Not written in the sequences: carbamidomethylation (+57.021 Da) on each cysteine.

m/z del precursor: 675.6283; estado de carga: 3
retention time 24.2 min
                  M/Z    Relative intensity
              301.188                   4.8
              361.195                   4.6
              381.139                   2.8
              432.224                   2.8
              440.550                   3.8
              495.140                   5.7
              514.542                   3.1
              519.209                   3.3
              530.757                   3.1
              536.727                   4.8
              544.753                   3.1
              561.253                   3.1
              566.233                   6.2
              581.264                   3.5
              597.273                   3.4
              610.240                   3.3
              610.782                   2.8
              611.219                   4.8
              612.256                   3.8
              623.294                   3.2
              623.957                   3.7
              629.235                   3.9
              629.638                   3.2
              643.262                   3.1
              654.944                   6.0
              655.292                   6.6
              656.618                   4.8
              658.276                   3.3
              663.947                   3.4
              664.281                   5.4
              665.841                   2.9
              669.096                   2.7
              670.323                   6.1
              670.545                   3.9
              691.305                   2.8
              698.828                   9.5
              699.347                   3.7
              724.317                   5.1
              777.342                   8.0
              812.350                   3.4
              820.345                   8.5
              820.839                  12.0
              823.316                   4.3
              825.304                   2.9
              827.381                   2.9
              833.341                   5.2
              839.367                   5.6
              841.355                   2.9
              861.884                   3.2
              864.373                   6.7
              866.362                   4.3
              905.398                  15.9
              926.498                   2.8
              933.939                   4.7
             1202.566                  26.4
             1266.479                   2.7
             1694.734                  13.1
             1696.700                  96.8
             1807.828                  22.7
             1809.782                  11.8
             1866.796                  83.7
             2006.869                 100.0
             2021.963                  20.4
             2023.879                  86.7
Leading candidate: GTGLGY[+79.9663]GHPGLASSEEAEGR
Certainty: almost certain, 99%
Calculated mass: 2023.8637 Da
Mass error: -0.3 ppm
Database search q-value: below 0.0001
Protein: RNA-binding protein 6 (RBM6, P78332)
Position in protein: 1067-1086
Precursor neutral mass: 2023.863 Da
Order not fixed by the main ion series: G1-T2, P9-A12, S14-E16, A17-R20
Peak annotations: y(4)+ (432.224) | y(7)+ (777.342) | y(8)+ (864.373) | y(12)+ (1202.566) | y(13)++ (670.323) | y(14)++ (698.828) | y(15)++ (820.345) | y(16)+ (1696.700) | y(17)+ (1809.782) | y(17)++ (905.398) | y(18)+ (1866.796) | b(6)+ (629.235) | b(8)+ (823.316) | b(12)++ (581.264) | y(11)-NH3++ (544.753) | b(6)-H2O+ (611.219) | GY[+79.9663]GH internal (495.140) | y(15)++ M+1 (820.839)

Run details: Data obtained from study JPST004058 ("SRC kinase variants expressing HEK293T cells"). organism=Homo sapiens. Recorded for this sample: strain: HEK293T; material: cell lysate; extract: TiO2 phosphopeptide enrichment. enzyme=trypsin.